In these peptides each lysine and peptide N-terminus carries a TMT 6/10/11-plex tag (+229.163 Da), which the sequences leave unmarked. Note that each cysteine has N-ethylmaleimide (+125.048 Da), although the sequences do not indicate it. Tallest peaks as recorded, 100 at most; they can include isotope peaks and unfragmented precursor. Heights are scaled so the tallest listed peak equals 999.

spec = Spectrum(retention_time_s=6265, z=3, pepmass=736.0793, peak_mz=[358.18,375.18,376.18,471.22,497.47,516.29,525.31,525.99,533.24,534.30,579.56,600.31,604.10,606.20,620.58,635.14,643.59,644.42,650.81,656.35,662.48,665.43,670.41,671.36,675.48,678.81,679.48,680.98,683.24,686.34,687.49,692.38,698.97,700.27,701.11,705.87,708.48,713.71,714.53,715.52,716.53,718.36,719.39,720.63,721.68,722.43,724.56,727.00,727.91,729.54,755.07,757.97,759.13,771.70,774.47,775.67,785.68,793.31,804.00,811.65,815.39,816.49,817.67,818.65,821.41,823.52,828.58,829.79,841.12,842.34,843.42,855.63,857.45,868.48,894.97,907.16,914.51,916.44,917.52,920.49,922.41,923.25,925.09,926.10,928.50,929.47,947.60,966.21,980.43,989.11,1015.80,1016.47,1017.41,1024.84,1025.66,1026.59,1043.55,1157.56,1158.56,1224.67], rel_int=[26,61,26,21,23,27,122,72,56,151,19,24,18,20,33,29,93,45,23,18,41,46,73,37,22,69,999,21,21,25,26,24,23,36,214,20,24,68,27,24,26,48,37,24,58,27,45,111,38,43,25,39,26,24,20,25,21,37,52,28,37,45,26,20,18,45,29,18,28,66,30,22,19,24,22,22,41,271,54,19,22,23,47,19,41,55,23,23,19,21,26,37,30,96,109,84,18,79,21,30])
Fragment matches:
y3	375.18
y7^2	525.31
b2	471.22
b3	600.31
b5	842.34
b8	1157.56
b5 iso1	843.42
b8 iso1	1158.56
Likeliest peptide: QLEELLSDMKADVTR (prob. 0.99)
Modifications: only the fixed ones
Calculated monoisotopic mass: 2205.2081 Da
Precursor error: +3.6 ppm
Cleavages seen: 5 of 14
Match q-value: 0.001
Order not fixed by the main ion series: Q1-L2, E4-L5, L6-D8, M9-D12, V13-R15

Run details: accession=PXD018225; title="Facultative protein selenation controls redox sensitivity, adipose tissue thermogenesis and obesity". organism=Mus musculus. Enzymatic digestion was performed using trypsin. Instrument = LTQ Orbitrap Velos; fragmentation = CID. Fragments were measured at unit resolution, so match them within 0.5 m/z.